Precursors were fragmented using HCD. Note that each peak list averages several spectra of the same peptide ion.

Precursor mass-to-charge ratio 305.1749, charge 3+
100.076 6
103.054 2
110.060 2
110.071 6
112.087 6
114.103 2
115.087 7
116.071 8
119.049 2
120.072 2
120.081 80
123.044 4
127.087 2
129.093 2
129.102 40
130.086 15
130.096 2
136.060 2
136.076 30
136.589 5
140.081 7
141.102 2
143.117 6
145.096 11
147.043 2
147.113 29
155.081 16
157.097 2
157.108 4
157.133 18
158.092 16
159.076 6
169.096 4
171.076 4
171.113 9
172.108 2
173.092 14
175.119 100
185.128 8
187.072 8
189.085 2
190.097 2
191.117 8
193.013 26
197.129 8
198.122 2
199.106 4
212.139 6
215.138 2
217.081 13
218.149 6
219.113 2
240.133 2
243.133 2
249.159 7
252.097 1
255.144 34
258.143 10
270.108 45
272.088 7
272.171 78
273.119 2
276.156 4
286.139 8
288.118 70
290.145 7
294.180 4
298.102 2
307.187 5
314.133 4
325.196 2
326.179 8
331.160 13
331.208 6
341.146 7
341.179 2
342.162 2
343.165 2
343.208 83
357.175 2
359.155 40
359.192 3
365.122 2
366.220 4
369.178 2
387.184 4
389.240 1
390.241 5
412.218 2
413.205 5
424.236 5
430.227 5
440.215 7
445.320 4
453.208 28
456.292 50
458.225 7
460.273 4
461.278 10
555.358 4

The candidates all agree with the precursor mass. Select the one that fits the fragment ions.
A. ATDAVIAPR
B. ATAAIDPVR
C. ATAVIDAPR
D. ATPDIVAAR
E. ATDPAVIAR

Answer: A, ATDAVIAPR. The number of matched b and y ions is 11 for A, 2 for B, 8 for C, 2 for D and 3 for E.

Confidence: very strong, 99%
Peaks accounted for:
  112.087 imm(R-NH3)
  136.589 y2 2+
  141.102 internal AP-CO
  143.117 internal AV-CO
  145.096 a2
  155.081 b2-H2O
  157.108 y1-H2O
  157.133 internal IA-CO
  158.092 y1-NH3
  159.076 internal DA-CO
  169.096 internal AP
  171.113 internal AV
  172.108 y3 2+
  173.092 b2
  175.119 y1
  185.128 internal IA
  187.072 internal DA
  189.085 internal TD-CO
  217.081 internal TD
  255.144 y2-NH3
  270.108 b3-H2O
  272.171 y2
  286.139 internal DAV
  288.118 b3
  325.196 y3-H2O
  326.179 y3-NH3
  331.160 a4
  341.146 b4-H2O
  343.208 y3
  359.155 b4
  387.184 internal TDAV
  430.227 a5
  440.215 b5-H2O
  456.292 y4
  458.225 b5
  555.358 y5